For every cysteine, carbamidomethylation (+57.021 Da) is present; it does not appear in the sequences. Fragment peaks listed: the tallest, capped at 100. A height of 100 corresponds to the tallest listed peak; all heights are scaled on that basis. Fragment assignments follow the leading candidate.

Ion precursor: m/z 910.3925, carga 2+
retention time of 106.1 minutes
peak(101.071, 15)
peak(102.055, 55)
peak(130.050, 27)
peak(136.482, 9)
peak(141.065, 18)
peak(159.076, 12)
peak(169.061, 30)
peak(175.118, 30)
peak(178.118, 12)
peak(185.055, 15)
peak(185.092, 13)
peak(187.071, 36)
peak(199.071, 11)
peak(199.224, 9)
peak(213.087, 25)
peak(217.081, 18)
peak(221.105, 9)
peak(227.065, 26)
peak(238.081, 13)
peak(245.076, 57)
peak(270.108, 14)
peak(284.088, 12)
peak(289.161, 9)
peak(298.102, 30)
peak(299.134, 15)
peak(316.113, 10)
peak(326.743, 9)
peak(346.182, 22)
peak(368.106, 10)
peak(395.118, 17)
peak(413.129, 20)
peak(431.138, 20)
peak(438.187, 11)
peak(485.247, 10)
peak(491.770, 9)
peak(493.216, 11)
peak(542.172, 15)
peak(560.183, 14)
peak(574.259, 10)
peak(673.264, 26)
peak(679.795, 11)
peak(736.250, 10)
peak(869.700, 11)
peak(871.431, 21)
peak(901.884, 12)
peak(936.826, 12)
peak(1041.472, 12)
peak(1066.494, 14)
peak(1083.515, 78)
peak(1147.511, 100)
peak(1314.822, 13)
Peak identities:
| m/z | ion |
|---|---|
| 175.118 | y1 +R |
| 289.161 | y2 +N |
| 346.182 | y3 +G |
| 493.216 | y4 +M[Oxidation] |
| 1147.511 | y10 |
| 574.259 | y10²⁺ |
| 187.071 | b2 +EG |
| 316.113 | b3 +E |
| 431.138 | b4 +D |
| 560.183 | b5 +E |
| 673.264 | b6 +L |
| 871.431 | y8-CH4SO |
| 1083.515 | y10-CH4SO |
| 169.061 | b2-H2O |
| 298.102 | b3-H2O |
| 413.129 | b4-H2O |
| 542.172 | b5-H2O |
| 102.055 | a1 |
| 159.076 | a2 |
| 901.884 | precursor-NH3²⁺ |
| 185.092 | internal PD-CO |
| 213.087 | internal PD |
| 217.081 | internal ED-CO |
| 227.065 | internal ED-H2O |
| 245.076 | internal ED |
| 101.071 | imm(Q) |
Best hit: EGEDELPDNTQVM[Oxidation]GNR (99%)
Chemical formula: C71H114N22O32S; Theoretical neutral mass: 1818.7690 Da; Error: +0.8 ppm; Bond coverage: 9 of 15; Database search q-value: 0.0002; Measured neutral mass: 1818.770 Da; Order not fixed by the main ion series: E1-G2, P7-V12

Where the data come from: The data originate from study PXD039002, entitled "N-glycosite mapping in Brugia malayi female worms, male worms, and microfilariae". Sample origin: Brugia malayi. The sample: material: whole worms; time: adult male; treatment: PNGase F deglycosylation in 18O water; extract: total tryptic peptides (no enrichment). Protein digestion was performed with trypsin. Instrument for these spectra: Q Exactive.